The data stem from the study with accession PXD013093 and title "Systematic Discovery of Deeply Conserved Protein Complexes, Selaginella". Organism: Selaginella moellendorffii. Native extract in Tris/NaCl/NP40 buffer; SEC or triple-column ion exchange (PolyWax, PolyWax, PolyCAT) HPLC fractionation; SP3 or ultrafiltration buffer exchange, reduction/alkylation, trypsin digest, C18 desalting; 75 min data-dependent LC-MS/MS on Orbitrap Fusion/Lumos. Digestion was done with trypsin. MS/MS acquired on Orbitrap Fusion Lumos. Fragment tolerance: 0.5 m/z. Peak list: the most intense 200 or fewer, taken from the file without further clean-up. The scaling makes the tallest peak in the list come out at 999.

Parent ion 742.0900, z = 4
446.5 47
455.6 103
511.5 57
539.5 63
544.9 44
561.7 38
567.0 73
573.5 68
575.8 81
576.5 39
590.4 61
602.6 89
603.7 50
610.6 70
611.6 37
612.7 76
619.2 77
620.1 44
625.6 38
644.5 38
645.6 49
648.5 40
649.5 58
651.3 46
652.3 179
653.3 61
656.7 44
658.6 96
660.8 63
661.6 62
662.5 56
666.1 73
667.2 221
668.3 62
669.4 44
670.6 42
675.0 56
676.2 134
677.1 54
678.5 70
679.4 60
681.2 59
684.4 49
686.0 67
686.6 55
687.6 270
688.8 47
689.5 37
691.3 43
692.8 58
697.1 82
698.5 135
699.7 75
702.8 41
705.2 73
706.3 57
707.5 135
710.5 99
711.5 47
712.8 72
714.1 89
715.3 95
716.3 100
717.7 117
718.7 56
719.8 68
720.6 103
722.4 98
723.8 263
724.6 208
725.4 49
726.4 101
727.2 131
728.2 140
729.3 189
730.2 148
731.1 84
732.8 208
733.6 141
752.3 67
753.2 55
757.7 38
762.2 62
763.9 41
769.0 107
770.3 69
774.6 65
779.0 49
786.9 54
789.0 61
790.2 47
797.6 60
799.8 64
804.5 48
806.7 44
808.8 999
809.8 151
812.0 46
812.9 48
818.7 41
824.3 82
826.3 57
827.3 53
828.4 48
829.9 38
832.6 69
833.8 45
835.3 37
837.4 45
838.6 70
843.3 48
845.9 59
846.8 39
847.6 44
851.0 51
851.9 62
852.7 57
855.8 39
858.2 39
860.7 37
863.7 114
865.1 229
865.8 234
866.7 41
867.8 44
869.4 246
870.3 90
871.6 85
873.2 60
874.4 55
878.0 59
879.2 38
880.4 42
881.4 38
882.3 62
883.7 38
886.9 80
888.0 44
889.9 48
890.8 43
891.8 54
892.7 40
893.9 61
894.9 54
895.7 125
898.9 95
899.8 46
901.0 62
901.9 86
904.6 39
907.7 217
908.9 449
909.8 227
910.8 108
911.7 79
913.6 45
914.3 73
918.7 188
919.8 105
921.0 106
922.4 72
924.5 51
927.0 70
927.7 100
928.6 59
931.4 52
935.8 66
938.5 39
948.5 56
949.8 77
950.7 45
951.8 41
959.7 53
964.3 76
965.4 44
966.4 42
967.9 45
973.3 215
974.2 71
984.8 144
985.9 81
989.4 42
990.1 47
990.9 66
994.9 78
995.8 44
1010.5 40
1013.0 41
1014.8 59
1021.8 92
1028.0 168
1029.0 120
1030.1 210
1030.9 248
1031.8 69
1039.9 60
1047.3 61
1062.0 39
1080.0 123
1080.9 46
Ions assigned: b10++ 575.8; y14++ 808.8; y15++ 865.1; y16++ 908.9; y17++ 973.3; y18++ 1030.1
Sequence: GHSYSEM(ox)VNESIIEAVDSLNPFM(ox)HAR (highly likely, 95%)
Formula: C126H193N35O44S2
Error: -2.5 ppm
Backbone bonds with an ion: 5 of 25
Residues whose order the peaks leave open: G1-V8, I13-R26